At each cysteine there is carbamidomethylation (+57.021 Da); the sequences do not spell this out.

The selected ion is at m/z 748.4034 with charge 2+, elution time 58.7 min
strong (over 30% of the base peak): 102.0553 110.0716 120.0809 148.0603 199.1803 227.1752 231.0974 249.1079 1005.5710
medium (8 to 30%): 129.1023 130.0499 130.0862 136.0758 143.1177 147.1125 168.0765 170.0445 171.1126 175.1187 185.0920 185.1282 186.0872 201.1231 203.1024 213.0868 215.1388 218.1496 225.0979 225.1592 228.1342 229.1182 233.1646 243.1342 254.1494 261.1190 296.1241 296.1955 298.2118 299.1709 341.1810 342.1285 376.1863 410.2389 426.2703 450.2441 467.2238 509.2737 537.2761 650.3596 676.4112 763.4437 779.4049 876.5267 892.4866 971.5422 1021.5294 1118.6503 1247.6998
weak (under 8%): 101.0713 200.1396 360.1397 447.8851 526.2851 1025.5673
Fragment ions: 148.06 y1; 249.11 y2; 227.18 b2; 298.21 b3; 426.27 b5; 676.41 b7; 763.44 b8; 876.53 b9; 1005.57 b10; 1118.65 b11; 1247.70 b12; 130.05 y1-18; 231.10 y2-18; 360.14 y3-18; 199.18 a2; 143.12 internal GL-28; 171.11 internal GL; 185.13 internal LA; 201.12 internal SL; 215.14 internal LE-28; 225.10 internal HS; 243.13 internal LE; 467.22 internal HSLE; 102.06 imm. E; 110.07 imm. H
Peptide: ILAAGLHSLELETE (99%)
Modified residues: none
Elemental formula: C66H110N16O23
Calculated mass: 1494.7930 Da
Error: -0.5 ppm
Backbone bonds with an ion: 10 of 13
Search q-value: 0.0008
Specificity: one end was not made by the enzyme

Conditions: Species sampled: Synechococcus elongatus PCC 7942 = FACHB-805. The peptides result from digestion with trypsin. Measurements were performed with Q Exactive as the instrument.